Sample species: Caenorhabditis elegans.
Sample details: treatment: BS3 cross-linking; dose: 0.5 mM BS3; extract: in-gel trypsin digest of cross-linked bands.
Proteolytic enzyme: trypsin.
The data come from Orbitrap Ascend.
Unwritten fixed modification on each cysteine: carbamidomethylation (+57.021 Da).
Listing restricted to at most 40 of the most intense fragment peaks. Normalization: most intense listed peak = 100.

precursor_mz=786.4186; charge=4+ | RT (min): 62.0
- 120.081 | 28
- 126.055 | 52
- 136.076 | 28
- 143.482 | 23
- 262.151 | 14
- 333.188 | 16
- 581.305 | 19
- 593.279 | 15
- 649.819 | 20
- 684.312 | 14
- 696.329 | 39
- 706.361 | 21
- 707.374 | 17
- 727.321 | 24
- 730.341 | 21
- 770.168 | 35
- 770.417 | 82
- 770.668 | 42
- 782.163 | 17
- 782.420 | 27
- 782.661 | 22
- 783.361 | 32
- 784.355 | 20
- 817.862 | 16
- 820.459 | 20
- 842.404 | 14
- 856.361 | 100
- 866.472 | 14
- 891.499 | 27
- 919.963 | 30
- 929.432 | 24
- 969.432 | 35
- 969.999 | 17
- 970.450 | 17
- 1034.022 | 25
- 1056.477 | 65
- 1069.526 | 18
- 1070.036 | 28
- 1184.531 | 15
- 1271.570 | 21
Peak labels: nothing assigned
Putative peptide: not identified
Precursor neutral mass: 3141.645 Da